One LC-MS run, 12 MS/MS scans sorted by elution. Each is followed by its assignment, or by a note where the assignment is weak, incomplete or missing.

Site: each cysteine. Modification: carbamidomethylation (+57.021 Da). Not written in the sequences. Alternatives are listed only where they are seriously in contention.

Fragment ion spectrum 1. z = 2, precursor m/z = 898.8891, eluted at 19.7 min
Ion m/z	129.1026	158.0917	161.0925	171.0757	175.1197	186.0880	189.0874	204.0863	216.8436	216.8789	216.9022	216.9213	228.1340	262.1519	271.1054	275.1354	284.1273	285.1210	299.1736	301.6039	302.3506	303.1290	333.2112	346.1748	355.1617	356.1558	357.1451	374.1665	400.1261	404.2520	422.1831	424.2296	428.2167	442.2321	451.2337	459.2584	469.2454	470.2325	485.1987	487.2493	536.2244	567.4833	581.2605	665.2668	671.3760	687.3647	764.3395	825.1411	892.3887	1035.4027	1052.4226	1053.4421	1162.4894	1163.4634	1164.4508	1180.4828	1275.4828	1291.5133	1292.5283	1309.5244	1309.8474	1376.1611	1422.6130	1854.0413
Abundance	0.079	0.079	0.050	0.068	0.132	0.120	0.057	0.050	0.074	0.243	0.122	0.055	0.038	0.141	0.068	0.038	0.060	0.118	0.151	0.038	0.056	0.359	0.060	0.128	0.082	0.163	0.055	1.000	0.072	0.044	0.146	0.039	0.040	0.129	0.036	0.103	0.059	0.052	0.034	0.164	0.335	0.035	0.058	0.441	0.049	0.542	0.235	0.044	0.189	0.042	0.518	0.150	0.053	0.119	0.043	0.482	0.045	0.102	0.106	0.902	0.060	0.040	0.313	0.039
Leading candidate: unknown
Some peaks fit a peptide that may have been co-isolated: STNAIEQCQVENCSR/2 at m/z 898.39, with y1 175.1197, b2 189.0874, y2 262.1519, b3 303.1290, b4 374.1665, y3 422.1831, b5 487.2493, y4 536.2244, y5 665.2668, y6 764.3395, y7 892.3887, y8 1052.4226, y9 1180.4828, y10 1309.5244, y11 1422.6130

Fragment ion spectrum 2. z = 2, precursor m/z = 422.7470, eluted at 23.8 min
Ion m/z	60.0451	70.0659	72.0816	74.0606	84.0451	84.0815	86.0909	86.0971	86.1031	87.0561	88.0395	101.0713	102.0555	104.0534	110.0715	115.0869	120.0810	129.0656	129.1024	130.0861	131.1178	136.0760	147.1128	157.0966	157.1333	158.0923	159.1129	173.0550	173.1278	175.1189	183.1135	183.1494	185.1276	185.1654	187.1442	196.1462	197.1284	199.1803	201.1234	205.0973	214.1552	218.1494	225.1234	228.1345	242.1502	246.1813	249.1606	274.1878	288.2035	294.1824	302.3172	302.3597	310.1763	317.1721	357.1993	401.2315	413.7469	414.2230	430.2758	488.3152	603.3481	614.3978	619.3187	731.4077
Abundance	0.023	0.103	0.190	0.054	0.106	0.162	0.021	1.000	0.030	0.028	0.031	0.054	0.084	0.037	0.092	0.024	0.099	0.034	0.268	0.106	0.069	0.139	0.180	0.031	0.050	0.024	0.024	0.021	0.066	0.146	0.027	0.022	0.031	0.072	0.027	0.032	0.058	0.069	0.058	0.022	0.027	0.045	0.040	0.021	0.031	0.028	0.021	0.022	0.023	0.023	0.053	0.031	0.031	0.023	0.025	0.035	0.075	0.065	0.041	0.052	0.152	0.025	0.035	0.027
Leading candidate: QLDTLVR, long shot or LQDLISR, long shot
The evidence is split between these peptides.
Annotated peaks, assuming the first:
- V immonium, 72.0816
- T immonium, 74.0606
- Q-NH3 immonium, 84.0451
- L/I immonium, 86.0971
- D immonium, 88.0395
- a1, 101.0713
- y1-NH3, 158.0923
- y1, 175.1189
- a2, 214.1552
- b2-NH3, 225.1234
- b2, 242.1502
- y2, 274.1878
- precursor-H2O++, 413.7469
- y4, 488.3152
- y5, 603.3481

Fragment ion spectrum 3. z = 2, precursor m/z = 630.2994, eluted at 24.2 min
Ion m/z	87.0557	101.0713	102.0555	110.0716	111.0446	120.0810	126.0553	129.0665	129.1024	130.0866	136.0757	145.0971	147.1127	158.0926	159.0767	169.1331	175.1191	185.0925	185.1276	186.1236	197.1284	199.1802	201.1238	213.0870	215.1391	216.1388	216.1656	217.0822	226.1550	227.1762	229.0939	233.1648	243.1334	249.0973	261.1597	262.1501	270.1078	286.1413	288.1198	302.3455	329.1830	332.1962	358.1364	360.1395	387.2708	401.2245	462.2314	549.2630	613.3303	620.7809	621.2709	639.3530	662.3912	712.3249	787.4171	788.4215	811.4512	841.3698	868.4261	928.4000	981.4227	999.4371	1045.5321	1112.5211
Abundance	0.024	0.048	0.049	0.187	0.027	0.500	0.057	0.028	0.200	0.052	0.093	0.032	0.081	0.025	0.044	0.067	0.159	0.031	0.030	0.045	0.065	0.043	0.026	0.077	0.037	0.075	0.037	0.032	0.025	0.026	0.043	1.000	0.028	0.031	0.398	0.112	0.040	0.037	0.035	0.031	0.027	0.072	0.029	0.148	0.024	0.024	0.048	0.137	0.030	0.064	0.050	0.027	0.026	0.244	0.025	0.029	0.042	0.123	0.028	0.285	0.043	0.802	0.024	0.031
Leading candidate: no confident match

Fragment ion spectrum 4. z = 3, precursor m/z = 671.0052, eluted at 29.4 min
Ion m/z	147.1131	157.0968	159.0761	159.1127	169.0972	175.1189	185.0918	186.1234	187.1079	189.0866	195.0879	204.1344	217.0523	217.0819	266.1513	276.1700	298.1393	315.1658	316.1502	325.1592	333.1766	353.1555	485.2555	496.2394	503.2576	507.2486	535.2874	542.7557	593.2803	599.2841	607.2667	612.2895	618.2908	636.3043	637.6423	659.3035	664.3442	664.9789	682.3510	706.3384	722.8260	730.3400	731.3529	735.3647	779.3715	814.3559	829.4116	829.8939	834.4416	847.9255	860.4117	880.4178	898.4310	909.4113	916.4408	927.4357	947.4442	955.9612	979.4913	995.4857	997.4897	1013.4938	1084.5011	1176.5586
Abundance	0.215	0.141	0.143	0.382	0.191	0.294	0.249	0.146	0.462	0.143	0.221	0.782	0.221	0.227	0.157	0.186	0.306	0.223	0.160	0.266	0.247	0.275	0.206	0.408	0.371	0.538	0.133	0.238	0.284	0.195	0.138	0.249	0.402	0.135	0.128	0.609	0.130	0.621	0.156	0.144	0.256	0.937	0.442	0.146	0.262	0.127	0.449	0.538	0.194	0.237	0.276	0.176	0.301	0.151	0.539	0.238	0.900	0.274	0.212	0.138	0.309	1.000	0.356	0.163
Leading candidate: no reliable match
Some peaks fit a peptide that may have been co-isolated: SAGHTISCIHSELDQAER/3 at m/z 670.98, with b2 159.0761, y1 175.1189, b4 353.1555, y4 503.2576, b8 814.3559, y7 860.4117, b9 927.4357, y8 947.4442, y9 1084.5011

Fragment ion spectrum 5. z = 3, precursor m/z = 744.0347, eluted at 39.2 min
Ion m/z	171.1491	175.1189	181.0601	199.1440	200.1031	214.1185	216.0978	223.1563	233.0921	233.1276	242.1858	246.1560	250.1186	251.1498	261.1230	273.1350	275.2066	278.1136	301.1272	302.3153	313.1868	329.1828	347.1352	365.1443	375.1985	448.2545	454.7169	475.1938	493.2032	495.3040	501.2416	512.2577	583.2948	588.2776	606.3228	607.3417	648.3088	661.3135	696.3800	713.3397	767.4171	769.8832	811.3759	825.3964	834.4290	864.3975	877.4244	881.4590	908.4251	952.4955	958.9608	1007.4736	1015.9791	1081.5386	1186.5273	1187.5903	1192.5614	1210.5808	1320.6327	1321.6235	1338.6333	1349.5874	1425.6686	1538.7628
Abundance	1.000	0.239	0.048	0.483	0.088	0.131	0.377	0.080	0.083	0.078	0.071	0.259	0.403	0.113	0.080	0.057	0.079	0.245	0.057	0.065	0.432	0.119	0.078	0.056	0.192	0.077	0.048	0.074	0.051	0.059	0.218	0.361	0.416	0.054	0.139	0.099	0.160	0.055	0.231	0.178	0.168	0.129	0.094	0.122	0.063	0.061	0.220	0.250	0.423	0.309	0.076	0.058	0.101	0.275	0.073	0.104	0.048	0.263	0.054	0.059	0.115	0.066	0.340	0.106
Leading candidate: VVNYSQLSQEEANALAHEAR picked at isotope +1, very likely
Annotated peaks:
- a2, 171.1491
- y1, 175.1189
- b2, 199.1440
- internal VN, 214.1185
- internal SQ, 216.0978
- y2, 246.1560
- internal NY-CO, 250.1186
- internal NY, 278.1136
- b3, 313.1868
- internal SQL, 329.1828
- internal NYS-H2O, 347.1352
- internal NYS, 365.1443
- y3, 375.1985
- internal NYSQ, 493.2032
- y4, 512.2577
- y5, 583.2948
- y12-NH3++, 661.3135
- y6, 696.3800
- y13++, 713.3397
- y7, 767.4171
- y14++, 769.8832
- y15-NH3++, 825.3964
- y16++, 877.4244
- y8, 881.4590
- y9, 952.4955
- y17++, 958.9608
- y18-NH3++, 1007.4736
- y18++, 1015.9791
- y10, 1081.5386
- y11-H2O, 1192.5614
- y11, 1210.5808
- y12-H2O, 1320.6327
- y12-NH3, 1321.6235
- y12, 1338.6333
- y13, 1425.6686
- y14, 1538.7628

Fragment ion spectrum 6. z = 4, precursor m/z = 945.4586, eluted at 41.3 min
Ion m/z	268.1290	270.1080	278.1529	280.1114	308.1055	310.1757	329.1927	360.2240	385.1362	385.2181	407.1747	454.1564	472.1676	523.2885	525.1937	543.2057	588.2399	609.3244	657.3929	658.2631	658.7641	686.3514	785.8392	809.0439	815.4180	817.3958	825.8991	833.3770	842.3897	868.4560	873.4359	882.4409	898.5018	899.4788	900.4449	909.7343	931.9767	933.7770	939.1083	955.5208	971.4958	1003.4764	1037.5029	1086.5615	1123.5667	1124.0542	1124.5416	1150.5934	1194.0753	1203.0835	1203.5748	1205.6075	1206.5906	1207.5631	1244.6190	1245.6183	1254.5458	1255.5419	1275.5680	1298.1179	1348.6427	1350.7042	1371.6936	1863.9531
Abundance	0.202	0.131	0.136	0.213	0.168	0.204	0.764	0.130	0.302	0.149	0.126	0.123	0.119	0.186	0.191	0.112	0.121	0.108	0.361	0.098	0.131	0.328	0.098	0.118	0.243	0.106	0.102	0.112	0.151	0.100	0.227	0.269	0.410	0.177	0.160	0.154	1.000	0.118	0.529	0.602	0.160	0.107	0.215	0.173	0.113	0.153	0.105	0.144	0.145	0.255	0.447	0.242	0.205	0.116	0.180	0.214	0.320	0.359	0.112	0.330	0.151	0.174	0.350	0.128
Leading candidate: unidentified
Some peaks fit a peptide that may have been co-isolated: HTSFDCITAGGQHASILHYVDNVYK/3 at m/z 945.12, with y2 310.1757, y4 523.2885, b5 588.2399, y7 900.4449, y8 1037.5029, y9 1150.5934, y11 1350.7042

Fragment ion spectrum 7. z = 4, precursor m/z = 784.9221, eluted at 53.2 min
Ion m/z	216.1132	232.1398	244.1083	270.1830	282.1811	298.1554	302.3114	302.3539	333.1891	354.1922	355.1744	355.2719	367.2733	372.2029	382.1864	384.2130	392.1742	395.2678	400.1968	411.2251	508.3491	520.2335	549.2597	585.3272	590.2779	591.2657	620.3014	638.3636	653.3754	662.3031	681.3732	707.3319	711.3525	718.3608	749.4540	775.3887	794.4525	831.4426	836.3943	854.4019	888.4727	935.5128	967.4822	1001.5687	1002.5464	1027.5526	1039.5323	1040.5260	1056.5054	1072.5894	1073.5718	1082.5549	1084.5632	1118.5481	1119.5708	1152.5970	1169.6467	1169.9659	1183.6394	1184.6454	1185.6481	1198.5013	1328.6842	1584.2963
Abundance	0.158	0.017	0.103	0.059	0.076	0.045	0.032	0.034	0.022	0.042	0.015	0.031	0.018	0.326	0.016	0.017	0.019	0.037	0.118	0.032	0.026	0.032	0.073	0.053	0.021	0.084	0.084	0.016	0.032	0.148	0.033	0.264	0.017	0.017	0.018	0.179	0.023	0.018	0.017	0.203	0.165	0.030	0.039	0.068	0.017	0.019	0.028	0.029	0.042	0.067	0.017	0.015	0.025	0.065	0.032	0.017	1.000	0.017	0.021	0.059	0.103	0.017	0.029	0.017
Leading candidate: no peptide assigned

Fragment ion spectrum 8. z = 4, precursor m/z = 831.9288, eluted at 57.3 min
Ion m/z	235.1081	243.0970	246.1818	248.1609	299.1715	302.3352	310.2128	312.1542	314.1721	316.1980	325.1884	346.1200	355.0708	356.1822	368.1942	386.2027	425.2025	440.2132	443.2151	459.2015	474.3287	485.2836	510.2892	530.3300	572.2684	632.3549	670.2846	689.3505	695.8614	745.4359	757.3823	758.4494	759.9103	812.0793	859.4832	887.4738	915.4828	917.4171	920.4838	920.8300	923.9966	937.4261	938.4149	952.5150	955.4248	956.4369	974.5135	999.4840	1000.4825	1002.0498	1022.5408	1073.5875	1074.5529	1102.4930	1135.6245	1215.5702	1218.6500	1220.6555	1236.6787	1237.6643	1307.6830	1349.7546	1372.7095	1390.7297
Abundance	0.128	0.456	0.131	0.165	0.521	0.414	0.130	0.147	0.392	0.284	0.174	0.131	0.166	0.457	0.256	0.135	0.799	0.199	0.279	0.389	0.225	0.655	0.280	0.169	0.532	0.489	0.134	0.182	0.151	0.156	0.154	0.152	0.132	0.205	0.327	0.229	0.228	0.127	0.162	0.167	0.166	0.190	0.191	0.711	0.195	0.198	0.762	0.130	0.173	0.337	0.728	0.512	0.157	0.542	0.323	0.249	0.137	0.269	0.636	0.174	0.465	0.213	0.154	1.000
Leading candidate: unassigned

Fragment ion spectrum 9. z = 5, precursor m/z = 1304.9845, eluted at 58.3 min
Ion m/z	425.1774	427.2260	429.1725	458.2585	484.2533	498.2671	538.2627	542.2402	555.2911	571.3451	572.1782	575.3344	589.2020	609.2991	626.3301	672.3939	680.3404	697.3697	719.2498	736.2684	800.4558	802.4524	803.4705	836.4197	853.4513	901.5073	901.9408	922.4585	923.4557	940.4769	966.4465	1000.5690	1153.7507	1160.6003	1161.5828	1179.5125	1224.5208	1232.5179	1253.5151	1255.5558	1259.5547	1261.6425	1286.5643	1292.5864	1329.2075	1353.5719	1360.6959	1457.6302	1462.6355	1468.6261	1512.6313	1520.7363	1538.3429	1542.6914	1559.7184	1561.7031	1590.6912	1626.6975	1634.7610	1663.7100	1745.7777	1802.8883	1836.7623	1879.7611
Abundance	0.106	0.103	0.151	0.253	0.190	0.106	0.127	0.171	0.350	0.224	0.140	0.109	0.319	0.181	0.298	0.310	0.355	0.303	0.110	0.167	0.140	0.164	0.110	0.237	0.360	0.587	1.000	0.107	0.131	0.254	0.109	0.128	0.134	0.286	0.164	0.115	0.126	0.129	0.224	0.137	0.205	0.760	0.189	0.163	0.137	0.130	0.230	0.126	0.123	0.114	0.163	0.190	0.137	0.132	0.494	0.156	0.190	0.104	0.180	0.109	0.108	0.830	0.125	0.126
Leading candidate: unknown

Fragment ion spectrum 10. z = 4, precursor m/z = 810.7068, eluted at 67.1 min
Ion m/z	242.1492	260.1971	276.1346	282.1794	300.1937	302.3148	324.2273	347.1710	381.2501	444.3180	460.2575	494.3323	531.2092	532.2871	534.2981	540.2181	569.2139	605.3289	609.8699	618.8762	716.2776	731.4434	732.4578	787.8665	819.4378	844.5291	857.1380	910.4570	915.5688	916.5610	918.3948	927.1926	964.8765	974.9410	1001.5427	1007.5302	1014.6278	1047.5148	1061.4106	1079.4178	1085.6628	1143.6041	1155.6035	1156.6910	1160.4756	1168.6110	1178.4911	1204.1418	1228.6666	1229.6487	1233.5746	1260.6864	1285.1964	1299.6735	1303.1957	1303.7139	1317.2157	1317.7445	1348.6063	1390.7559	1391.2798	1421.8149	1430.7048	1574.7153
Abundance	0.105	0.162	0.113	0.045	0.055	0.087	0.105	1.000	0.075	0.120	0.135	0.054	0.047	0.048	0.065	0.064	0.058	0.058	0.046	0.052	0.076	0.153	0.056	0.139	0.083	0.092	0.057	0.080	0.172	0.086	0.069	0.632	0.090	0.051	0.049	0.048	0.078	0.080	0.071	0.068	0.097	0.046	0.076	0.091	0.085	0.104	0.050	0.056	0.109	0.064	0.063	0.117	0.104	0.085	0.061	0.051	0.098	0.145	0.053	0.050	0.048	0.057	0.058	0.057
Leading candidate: no confident match

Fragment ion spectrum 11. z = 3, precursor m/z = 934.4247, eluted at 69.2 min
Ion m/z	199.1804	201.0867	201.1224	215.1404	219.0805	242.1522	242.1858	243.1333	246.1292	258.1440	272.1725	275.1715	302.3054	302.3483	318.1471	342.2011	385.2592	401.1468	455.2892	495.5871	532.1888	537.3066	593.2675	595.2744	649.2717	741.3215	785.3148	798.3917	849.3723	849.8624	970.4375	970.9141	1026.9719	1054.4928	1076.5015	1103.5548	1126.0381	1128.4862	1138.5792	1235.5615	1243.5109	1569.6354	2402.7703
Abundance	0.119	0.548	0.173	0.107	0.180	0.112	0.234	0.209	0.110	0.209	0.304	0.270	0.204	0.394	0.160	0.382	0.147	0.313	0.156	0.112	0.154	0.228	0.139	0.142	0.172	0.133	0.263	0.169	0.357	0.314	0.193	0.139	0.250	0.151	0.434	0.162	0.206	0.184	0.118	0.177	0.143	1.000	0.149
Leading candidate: unidentified
Some peaks fit a peptide that may have been co-isolated: AEMSMVVLEIKPNDDESDMEYVQK/3 at m/z 934.10, with b2 201.0867, y2 275.1715, y4 537.3066, b6 649.2717, b10 1103.5548, y9 1128.4862, y10 1243.5109, y13 1569.6354

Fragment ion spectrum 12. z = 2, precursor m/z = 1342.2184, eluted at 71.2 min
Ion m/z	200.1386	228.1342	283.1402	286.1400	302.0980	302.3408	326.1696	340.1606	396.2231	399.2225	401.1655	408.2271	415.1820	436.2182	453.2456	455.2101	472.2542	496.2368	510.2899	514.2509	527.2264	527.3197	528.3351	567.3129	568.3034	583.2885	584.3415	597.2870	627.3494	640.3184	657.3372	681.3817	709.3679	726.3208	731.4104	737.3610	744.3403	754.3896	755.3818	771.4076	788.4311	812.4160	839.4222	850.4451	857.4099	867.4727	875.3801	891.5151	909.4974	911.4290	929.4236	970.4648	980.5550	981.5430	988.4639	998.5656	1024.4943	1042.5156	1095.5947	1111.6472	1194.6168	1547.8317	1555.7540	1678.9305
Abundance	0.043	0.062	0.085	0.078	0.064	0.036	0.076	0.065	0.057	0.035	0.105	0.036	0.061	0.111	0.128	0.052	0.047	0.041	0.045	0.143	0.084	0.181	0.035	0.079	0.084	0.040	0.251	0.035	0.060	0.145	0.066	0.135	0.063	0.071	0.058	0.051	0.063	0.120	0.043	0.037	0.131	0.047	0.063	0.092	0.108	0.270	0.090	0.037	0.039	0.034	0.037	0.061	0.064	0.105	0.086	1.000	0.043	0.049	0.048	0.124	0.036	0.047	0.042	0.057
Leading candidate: unidentified

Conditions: Organism: Giardia duodenalis assemblage B. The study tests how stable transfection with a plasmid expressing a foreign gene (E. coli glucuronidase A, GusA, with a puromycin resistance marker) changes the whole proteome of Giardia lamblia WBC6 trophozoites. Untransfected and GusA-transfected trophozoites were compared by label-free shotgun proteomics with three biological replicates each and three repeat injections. Conditions of this sample: strain: WBC6; material: trophozoites; genotype: wild type (untransfected); medium: modified TYI-S-33. The proteins were cleaved with trypsin. The peptide ions were fragmented by HCD; the mass spectrometer was Q Exactive HF.